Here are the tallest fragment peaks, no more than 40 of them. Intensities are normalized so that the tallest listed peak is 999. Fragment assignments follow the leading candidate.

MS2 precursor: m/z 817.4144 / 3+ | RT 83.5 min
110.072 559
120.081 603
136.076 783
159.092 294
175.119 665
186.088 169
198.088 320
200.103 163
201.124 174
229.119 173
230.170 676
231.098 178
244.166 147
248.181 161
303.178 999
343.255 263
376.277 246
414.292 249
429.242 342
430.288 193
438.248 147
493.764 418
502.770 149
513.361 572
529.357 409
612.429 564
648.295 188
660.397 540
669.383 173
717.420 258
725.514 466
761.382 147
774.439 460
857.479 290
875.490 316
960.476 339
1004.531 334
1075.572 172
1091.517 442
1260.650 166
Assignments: 175.12 [y1 +R]; 303.18 [y2 +Q]; 648.30 [y5 +TED]; 761.38 [y6 +I]; 960.48 [y8 +AQ]; 1091.52 [y9 +M]; 343.26 [b1 +[TMT6plex]-I]; 430.29 [b2 +S]; 529.36 [b3 +V]; 660.40 [b4 +M]; 717.42 [b5 +G]; 774.44 [b6 +G]; 875.49 [b7 +T]; 1004.53 [b8 +Q[Deamidated]]; 1075.57 [b9 +A]; 1260.65 [b11 +AN]; 857.48 [b7-H2O]; 186.09 [int AN]; 200.10 [int AQ]; 231.10 [int TQ[Deamidated]]; 230.17 [cleaved tag]
Likeliest peptide: [TMT6plex]-ISVMGGTQ[Deamidated]AANVMAQITEDQR (99%)
Modifications: a TMT 6/10/11-plex tag on the N-terminus and deamidation on Q8
Formula: C98[13C]4H173N28[15N]O36S2
Calculated mass: 2449.2144 Da
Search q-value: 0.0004
Protein: Probable methylcrotonoyl-CoA carboxylase beta chain, mitochondrial (Mccc2, Q9V9A7)
Position in protein: 485-505
Taxon: Drosophila melanogaster
Residues the ladder does not order: A10-N11, A14-Q15, T17-D19

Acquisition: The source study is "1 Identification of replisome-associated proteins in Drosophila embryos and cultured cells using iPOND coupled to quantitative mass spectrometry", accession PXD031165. The specimen is from Drosophila melanogaster. Experimental condition: extract: iPOND streptavidin pull-down of EdU-labelled nascent chromatin; multiplexed conditions: EdU pulse and thymidine chase replicates. Protein digestion was performed with trypsin. Dissociation method: HCD.